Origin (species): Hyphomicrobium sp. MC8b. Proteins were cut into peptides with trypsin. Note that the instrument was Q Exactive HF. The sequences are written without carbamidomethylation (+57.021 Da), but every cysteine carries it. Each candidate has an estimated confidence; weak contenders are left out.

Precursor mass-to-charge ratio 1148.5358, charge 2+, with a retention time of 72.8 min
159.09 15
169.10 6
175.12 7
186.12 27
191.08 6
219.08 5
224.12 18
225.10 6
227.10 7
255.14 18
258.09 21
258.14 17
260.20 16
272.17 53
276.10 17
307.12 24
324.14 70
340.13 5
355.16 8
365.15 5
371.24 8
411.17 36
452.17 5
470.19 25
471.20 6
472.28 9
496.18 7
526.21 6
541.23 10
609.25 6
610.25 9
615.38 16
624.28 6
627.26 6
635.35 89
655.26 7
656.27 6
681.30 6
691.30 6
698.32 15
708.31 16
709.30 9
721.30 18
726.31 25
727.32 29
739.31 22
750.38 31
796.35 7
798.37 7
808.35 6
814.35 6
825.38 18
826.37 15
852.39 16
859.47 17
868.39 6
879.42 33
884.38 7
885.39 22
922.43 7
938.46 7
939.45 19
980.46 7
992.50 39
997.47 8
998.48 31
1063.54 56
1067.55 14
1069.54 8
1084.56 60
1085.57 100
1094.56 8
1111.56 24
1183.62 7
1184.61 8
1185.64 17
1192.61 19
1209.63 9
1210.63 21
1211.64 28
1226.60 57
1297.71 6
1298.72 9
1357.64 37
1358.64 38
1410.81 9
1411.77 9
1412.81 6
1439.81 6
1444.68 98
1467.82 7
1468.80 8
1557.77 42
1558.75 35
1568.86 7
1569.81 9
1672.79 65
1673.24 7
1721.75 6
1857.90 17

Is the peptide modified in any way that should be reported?
The answer is no.

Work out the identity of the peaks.
175.12 -> y1, 186.12 -> internal GK, 191.08 -> a2, 219.08 -> b2, 255.14 -> y2-NH3, 258.09 -> b3-H2O, 272.17 -> y2, 276.10 -> b3, 365.15 -> internal SGYG, 371.24 -> y3, 472.28 -> y4, 496.18 -> b5, 624.28 -> b6, 635.35 -> y5, 721.30 -> b7-H2O, 739.31 -> b7, 750.38 -> y6, 852.39 -> b8, 879.42 -> y7, 992.50 -> y8, 1063.54 -> y9, 1226.60 -> y10, 1357.64 -> y11, 1358.64 -> y11 13C, 1444.68 -> y12, 1557.77 -> y13, 1672.79 -> y14, 1857.90 -> y16

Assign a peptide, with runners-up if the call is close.
MSGYGKDLSMYALEDYTVPR
Match confidence: confident

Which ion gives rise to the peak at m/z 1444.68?
The ion at m/z 1444.68 is y12, corresponding to the last 12 residues (SMYALEDYTVPR), charge 1+.